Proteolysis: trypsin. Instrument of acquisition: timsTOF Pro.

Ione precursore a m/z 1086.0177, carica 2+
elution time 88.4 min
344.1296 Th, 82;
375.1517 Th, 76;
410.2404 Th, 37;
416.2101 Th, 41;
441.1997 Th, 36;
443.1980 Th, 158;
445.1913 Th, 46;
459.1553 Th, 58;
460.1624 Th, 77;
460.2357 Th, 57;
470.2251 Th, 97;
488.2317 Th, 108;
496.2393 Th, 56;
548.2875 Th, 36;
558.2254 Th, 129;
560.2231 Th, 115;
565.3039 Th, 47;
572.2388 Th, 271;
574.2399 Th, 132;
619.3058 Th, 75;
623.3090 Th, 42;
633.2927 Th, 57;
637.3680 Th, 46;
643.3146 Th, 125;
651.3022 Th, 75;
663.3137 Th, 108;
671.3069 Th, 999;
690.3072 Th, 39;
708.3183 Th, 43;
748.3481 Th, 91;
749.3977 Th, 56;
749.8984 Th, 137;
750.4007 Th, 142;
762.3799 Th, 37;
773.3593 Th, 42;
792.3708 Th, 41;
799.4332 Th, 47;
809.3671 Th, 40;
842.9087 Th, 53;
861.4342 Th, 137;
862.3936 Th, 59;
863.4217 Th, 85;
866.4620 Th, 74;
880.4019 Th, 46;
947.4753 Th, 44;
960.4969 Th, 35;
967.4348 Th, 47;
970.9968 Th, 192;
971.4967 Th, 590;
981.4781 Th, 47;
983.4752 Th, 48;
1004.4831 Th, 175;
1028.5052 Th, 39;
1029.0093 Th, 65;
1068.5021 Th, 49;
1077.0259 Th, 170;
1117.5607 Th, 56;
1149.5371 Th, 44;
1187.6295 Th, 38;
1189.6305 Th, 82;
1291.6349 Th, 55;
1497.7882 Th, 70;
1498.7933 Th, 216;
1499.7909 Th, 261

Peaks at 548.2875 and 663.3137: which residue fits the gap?
The gap comes to 115.0262. The residue that fits is aspartate (D), residue mass 115.0269.

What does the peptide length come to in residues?
21 residues in total.

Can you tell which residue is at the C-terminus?
Arginine, i.e. R.

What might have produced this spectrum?
#1 GTDTIYGTASSLGNAVDELMR (near certain)

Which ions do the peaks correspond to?
375.1517	b4
470.2251	b5-H2O
488.2317	b5
548.2875	y4
633.2927	b6-H2O
651.3022	b6
663.3137	y5
690.3072	b7-H2O
708.3183	b7
762.3799	y6
809.3671	b8
862.3936	b9-H2O
880.4019	b9
947.4753	y8
967.4348	b10
1004.4831	y9
1077.0259	prec-H2O++
1117.5607	y10
1149.5371	b12-H2O
1291.6349	y12
Probably mixed in: IDPDMVPNVVQVLEQSQEK/2 at m/z 1084.55, with b4 441.1997, b5 572.2388, y5 619.3058, b6 671.3069, y6 748.3481, y7 861.4342, y8 960.4969, y10 1187.6295, y13 1497.7882